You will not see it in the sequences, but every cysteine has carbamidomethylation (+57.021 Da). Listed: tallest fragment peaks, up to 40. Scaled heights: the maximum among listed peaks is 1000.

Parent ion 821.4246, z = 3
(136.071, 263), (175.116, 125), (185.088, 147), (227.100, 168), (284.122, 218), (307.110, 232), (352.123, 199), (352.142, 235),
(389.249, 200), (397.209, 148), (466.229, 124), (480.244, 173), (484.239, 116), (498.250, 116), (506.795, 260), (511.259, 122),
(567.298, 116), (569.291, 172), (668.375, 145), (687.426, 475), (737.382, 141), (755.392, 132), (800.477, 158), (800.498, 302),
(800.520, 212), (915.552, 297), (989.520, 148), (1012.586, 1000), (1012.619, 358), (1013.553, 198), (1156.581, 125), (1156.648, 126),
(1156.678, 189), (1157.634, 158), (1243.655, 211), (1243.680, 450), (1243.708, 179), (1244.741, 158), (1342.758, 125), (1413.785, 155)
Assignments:
* 175.116 = y1
* 389.249 = y3
* 397.209 = internal-PEGL
* 506.795 = y9^2+
* 687.426 = y6
* 800.498 = y7
* 1012.586 = y9
* 1156.648 = y11
* 1243.655 = y12
* 1342.758 = y13
* 1413.785 = y14
Rank 1: GMYLSPEGLTAVSGSPDLANLTLR
Assignment confidence: very likely, 90%
Alternatives: -
Modified residues: none; Calculated monoisotopic mass: 2461.2523 Da; Mass error: -0.1 ppm; Matched intensity: 36%; Bonds covered: 9 of 23; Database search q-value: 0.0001; Protein: REST corepressor 2 (RCOR2, Q8IZ40); Location: 262-285; Species: Homo sapiens; Precursor neutral mass: 2461.252 Da; Order not fixed by the main ion series: G1-T10, G14-S15, P16-D17, A19-L21, T22-L23

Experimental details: Organism(s): Homo sapiens. Recorded for this sample: material: induced pluripotent stem cells; strain: 32R1-P32. Protease for the digest: trypsin. Instrument of acquisition: TripleTOF 5600.